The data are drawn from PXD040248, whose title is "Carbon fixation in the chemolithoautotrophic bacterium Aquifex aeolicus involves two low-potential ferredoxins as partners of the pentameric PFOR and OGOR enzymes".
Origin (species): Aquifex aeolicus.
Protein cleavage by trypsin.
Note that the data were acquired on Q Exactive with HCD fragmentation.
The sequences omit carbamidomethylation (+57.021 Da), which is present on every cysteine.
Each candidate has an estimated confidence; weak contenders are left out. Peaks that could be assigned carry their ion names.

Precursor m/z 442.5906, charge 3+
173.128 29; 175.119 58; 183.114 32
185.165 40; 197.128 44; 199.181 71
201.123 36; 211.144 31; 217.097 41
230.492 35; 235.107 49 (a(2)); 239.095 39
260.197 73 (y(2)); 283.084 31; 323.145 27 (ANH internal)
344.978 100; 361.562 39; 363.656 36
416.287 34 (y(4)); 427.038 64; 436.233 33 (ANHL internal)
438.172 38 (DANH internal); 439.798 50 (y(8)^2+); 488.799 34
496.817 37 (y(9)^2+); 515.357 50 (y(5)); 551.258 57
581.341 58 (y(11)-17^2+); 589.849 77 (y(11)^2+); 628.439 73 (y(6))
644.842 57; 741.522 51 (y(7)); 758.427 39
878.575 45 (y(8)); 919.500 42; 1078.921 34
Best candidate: FDANHLIVGVLK, firm
Mods: none | Formula: C62H100N16O16 | Precursor error: -0.3 ppm | Share of listed intensity explained: 41% | From protein: Isoleucine--tRNA ligase (ileS, O66651) | Residues: 390-401 | Neutral mass: 1324.750 Da | Peptide ends: one end was not made by the enzyme | Residues the ladder does not order: D2-A3, G9-V10, L11-K12